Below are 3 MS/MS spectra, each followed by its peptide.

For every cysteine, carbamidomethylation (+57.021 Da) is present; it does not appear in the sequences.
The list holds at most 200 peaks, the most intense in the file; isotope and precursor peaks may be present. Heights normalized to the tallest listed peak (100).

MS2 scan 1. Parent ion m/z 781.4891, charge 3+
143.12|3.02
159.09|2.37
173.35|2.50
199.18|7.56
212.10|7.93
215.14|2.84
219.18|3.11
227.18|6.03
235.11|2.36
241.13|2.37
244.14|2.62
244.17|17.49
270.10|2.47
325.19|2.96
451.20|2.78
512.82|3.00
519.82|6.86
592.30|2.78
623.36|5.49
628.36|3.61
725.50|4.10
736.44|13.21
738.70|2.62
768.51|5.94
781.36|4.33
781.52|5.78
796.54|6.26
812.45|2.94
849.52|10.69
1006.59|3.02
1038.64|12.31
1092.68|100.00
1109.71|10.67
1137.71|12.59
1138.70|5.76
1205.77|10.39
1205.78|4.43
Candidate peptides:
  LLGKVTIAQGGVLPNIQAVLLPK (90%)
Neutral mass: 2341.445 Da
Fragment assignments: {"244.17": "y_2 +PK", "768.51": "y_7", "1092.68": "y_10 +PNI", "1205.77": "y_11 +L", "227.18": "b_2 +LL", "725.50": "b_7", "796.54": "b_8 +A", "1038.64": "b_11 +QGG", "519.82": "b_11 2+", "1137.71": "b_12 +V", "199.18": "a_2", "1109.71": "a_12", "212.10": "internal PN", "215.14": "internal TI", "325.19": "internal LPN", "623.36": "internal PNIQAV"}

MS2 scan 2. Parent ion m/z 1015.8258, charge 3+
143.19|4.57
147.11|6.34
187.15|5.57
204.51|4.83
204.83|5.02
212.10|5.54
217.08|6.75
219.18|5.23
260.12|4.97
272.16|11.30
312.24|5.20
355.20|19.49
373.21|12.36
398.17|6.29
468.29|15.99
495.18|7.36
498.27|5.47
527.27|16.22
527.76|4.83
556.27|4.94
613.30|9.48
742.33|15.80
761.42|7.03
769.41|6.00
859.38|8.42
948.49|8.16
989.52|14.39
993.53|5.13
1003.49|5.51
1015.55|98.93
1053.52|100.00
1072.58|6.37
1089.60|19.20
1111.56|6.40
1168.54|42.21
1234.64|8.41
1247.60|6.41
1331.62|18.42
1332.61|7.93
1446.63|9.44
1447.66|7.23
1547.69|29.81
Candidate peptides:
  SALTIQFIQSYFVTDYDPTIEDSYTK (90%)
Neutral mass: 3044.456 Da
Fragment assignments: {"147.11": "y_1 +K", "498.27": "y_4 +SYT", "613.30": "y_5 +D", "742.33": "y_6 +E", "1053.52": "y_9 +PTI", "527.27": "y_9 2+", "1168.54": "y_10 +D", "1331.62": "y_11 +Y", "1446.63": "y_12 +D", "1547.69": "y_13 +T", "272.16": "b_3 +SAL", "373.21": "b_4 +T", "761.42": "b_7 +IQF", "1089.60": "b_10 +IQS", "355.20": "b_4-H2O", "468.29": "b_5-H2O", "1072.58": "b_10-NH3", "1234.64": "b_11-H2O", "217.08": "internal TD", "398.17": "internal SYF", "495.18": "internal TDYD"}

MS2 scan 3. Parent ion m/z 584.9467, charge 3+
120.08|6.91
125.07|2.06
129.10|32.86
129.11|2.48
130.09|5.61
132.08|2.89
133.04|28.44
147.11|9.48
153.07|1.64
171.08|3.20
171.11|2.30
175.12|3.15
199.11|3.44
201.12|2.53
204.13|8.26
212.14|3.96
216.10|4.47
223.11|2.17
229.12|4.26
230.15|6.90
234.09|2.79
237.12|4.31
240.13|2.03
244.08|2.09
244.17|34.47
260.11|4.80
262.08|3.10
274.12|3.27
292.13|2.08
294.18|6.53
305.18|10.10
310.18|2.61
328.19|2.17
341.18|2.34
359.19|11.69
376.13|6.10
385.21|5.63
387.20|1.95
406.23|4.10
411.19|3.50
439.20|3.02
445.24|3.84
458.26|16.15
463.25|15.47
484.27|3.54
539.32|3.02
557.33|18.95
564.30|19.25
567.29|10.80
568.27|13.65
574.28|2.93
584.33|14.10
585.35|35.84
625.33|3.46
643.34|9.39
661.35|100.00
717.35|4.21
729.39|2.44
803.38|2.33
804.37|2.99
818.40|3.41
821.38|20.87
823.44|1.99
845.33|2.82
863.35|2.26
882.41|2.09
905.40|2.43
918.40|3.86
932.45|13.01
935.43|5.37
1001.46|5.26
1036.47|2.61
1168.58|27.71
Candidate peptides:
  TKEVVCTNCPTGTTGK (99%)
Neutral mass: 1751.818 Da
Fragment assignments: {"147.11": "y_1 +K", "204.13": "y_2 +G", "305.18": "y_3 +T", "406.23": "y_4 +T", "463.25": "y_5 +G", "564.30": "y_6 +T", "661.35": "y_7 +P", "821.38": "y_8 +C", "411.19": "y_8 2+", "935.43": "y_9 +N", "1036.47": "y_10 +T", "230.15": "b_2 +TK", "359.19": "b_3 +E", "458.26": "b_4 +V", "557.33": "b_5 +V", "717.35": "b_6 +C", "818.40": "b_7 +T", "932.45": "b_8 +N", "129.10": "y_1-H2O", "130.09": "y_1-NH3", "445.24": "y_5-H2O", "643.34": "y_7-H2O", "803.38": "y_8-H2O", "918.40": "y_9-NH3", "212.14": "b_2-H2O", "341.18": "b_3-H2O", "539.32": "b_5-H2O", "171.11": "internal PT-CO", "199.11": "internal PT", "201.12": "internal EV-CO", "216.10": "internal TN", "229.12": "internal EV", "234.09": "internal CT-CO", "244.08": "internal CT-H2O", "260.11": "internal VC", "262.08": "internal CT", "310.18": "internal EVV-H2O", "328.19": "internal EVV", "376.13": "internal CTN", "133.04": "Imm-C(cam)"}

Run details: The sample analysed here came from Homo sapiens. Protease used: trypsin.